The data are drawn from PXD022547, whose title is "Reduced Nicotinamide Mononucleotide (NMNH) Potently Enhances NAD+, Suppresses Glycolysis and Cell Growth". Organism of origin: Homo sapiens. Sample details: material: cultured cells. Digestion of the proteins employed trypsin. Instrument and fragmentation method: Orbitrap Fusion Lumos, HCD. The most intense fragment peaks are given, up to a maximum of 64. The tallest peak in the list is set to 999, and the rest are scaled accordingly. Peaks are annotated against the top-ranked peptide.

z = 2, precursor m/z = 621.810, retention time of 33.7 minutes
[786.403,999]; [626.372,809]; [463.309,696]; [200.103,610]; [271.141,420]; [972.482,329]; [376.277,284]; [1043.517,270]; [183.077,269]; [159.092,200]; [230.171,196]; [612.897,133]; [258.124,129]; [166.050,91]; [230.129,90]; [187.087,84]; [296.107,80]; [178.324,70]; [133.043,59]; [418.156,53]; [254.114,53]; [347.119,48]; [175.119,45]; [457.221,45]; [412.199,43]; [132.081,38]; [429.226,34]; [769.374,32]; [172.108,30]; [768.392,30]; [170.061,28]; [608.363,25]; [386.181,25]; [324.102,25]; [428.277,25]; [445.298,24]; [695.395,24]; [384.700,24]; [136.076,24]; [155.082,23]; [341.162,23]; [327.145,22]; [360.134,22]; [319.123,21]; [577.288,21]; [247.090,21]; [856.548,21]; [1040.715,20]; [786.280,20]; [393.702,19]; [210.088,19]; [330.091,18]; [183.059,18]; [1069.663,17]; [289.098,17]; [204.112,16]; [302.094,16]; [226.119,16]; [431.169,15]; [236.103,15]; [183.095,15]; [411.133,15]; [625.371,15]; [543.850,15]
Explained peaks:
y(1)	376.277
y(2)	463.309
y(3)	626.372
y(4)	786.403
y(4)^2+	393.702
y(5)	972.482
y(6)	1043.517
b(2)	200.103
b(3)	271.141
b(4)	457.221
y(2)-H2O	445.298
y(3)-H2O	608.363
y(4)-H2O	768.392
y(4)-NH3	769.374
y(4)-H2O^2+	384.700
y(7)-H2O^2+	577.288
b(2)-NH3	183.077
b(3)-NH3	254.114
a(2)	172.108
a(4)	429.226
internal AW-CO	230.129
internal AW	258.124
internal C(+57.02)Y-CO	296.107
internal WC(+57.02)-CO	319.123
internal C(+57.02)Y	324.102
internal WC(+57.02)	347.119
internal QAW	386.181
internal C(+57.02)YS	411.133
internal AWC(+57.02)	418.156
immonium C(cam)	133.043
immonium Y	136.076
immonium W	159.092
cleaved tag	230.171
Match: AQAWC(+57.02)YSK(+229.16) (0.99)
Formula: C53[13C]4H84N13[15N]O15S | Intensity explained: 86% | Species: Homo sapiens | Observed mass: 1241.605 Da | Stretches of unproven order: A1-Q2